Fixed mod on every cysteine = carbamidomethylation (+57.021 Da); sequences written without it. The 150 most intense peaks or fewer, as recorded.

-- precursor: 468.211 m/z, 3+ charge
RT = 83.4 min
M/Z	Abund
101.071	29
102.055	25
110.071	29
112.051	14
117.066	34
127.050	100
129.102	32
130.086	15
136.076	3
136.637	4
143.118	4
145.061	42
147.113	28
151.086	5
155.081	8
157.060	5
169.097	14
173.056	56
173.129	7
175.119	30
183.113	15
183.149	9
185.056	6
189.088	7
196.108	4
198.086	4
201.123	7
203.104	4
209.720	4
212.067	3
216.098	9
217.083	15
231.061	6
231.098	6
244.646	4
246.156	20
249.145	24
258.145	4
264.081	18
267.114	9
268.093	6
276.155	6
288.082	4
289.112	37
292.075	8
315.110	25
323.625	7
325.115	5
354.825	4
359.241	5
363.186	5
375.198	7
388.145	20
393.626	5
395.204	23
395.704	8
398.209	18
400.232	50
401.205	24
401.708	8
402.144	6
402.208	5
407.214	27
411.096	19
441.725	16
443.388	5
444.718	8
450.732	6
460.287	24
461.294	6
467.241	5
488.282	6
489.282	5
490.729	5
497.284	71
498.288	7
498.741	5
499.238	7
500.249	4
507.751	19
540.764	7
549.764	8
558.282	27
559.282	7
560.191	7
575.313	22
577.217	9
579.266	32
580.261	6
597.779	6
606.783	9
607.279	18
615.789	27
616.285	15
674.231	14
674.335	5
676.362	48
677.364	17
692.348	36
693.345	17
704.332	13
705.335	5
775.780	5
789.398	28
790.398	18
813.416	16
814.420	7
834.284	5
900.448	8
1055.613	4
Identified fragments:
m/z 175.119: y1+
m/z 246.156: y2+
m/z 359.241: y3+
m/z 460.287: y4+
m/z 575.313: y5+
m/z 676.362: y6+
m/z 813.416: y7+
m/z 407.214: y7++
m/z 900.448: y8+
m/z 450.732: y8++
m/z 507.751: y9++
m/z 558.282: y10++
m/z 615.789: y11++
m/z 173.056: b2+
m/z 288.082: b3+
m/z 398.209: y7-H2O++
m/z 441.725: y8-H2O++
m/z 498.741: y9-H2O++
m/z 499.238: y9-NH3++
m/z 549.764: y10-NH3++
m/z 606.783: y11-H2O++
m/z 607.279: y11-NH3++
m/z 145.061: a2+
m/z 401.205: internal-DTLA
m/z 110.071: immonium H
m/z 402.208: internal-DTLA iso1
m/z 461.294: y4+ iso1
m/z 616.285: y11++ iso1
m/z 677.364: y6+ iso1
m/z 814.420: y7+ iso1
Possible peptides: {"GDDTNSHTDTLAR": "99%"}
Modified residues: none
Monoisotopic mass: 1401.6120 Da
Intensity explained: 35%
Bond coverage: 11 of 12
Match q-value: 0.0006
Measured neutral mass: 1401.611 Da

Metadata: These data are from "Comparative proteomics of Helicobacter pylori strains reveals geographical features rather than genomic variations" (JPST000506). The protease used was trypsin.